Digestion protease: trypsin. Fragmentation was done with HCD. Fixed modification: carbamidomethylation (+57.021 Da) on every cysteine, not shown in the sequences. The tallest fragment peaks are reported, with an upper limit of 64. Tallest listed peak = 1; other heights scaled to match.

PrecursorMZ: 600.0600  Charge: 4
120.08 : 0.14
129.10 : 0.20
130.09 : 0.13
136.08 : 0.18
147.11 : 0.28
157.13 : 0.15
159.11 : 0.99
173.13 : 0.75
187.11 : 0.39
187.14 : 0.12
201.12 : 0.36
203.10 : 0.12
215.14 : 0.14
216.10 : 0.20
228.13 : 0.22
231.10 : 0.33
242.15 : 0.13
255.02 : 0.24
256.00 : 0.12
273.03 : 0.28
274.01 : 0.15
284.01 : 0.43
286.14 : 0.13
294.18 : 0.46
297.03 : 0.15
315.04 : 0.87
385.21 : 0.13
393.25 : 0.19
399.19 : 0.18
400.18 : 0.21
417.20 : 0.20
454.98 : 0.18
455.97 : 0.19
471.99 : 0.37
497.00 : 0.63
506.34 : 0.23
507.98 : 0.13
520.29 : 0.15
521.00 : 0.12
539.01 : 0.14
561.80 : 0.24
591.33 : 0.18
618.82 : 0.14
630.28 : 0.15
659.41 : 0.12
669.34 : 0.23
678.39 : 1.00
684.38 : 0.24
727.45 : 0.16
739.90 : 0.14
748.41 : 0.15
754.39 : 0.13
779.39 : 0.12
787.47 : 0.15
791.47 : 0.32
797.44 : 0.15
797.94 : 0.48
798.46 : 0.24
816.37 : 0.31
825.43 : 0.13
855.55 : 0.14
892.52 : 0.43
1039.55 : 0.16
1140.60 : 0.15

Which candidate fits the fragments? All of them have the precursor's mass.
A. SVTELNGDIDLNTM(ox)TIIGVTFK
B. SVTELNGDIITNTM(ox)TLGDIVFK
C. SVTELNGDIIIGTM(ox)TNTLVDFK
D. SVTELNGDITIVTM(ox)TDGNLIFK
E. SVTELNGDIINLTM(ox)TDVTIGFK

Which one? B, SVTELNGDIITNTM(ox)TLGDIVFK. The b and y ions that match come to 5 for A, 12 for B, 5 for C, 5 for D and 5 for E.

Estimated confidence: 0.99
Identified fragments:
147.11,y1 +K
294.18,y2 +F
393.25,y3 +V
506.34,y4 +I
678.39,y6 +GD
791.47,y7 +L
892.52,y8 +T
1039.55,y9 +M(ox)
1140.60,y10 +T
187.11,b2 +SV
417.20,b4 +TE
816.37,b8
129.10,y1-H2O
130.09,y1-NH3
561.80,y10-H2O++
618.82,y11-H2O++
669.34,y12-H2O++
399.19,b4-H2O
159.11,a2
286.14,internal GDI
385.21,internal GDIV
400.18,internal LNGD
120.08,immonium F